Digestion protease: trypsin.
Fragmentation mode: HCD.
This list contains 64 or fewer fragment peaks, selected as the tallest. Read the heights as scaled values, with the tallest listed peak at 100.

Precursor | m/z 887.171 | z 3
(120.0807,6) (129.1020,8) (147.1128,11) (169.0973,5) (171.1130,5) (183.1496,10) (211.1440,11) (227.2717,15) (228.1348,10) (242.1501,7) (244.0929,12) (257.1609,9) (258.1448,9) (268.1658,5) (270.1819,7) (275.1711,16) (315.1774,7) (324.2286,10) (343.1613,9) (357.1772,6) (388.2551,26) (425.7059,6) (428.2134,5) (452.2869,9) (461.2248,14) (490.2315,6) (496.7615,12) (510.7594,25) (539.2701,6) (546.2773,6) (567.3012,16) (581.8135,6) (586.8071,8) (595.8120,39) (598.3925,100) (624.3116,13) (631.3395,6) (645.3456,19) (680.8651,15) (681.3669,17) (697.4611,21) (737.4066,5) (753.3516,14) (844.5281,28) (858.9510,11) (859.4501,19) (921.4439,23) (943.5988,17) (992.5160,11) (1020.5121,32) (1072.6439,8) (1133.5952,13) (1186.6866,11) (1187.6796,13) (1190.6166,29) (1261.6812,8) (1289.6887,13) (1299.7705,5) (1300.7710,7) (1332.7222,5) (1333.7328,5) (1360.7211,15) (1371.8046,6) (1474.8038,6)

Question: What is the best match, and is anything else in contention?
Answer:
1. TGRPPDEPAVLGVALNEVFVPILQK, 99%

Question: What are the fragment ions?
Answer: 147.11 [y_1], 275.17 [y_2], 388.26 [y_3], 598.39 [y_5], 697.46 [y_6], 844.53 [y_7], 943.60 [y_8], 1072.64 [y_9], 1186.69 [y_10], 1299.77 [y_11], 315.18 [b_3], 624.31 [b_6], 753.35 [b_7], 425.71 [b_8++], 921.44 [b_9], 461.22 [b_9++], 1020.51 [b_10], 510.76 [b_10++], 1133.60 [b_11], 567.30 [b_11++], 1190.62 [b_12], 595.81 [b_12++], 1289.69 [b_13], 645.35 [b_13++], 1360.72 [b_14], 680.87 [b_14++], 737.41 [b_15++], 858.95 [b_17++], 129.10 [y_1-H2O], 257.16 [y_2-H2O], 258.14 [y_2-NH3], 586.81 [b_12-H2O++], 992.52 [a_10], 1332.72 [a_14], 169.10 [PA internal], 171.11 [AV internal], 183.15 [PI-CO internal], 211.14 [PI internal], 228.13 [LN internal], 242.15 [LQ internal], 244.09 [NE internal], 268.17 [PAV internal], 270.18 [VLG internal], 324.23 [PIL internal], 343.16 [NEV internal], 357.18 [LNE internal], 428.21 [ALNE internal], 452.29 [PILQ internal], 490.23 [NEVF internal], 120.08 [imm F], 681.37 [b_14++ M+1], 859.45 [b_17++ M+1], 1187.68 [y_10 M+1], 1300.77 [y_11 M+1], 1333.73 [a_14 M+1]

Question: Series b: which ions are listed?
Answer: b3, b6, b7, b8, b9, b10, b11, b12, b13, b14, b15 and b17.

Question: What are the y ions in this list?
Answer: y1, y2, y3, y5, y6, y7, y8, y9, y10 and y11.

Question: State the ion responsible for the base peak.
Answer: The ion y_5 accounts for m/z 598.3925: the last 5 residues (PILQK), charge 1+.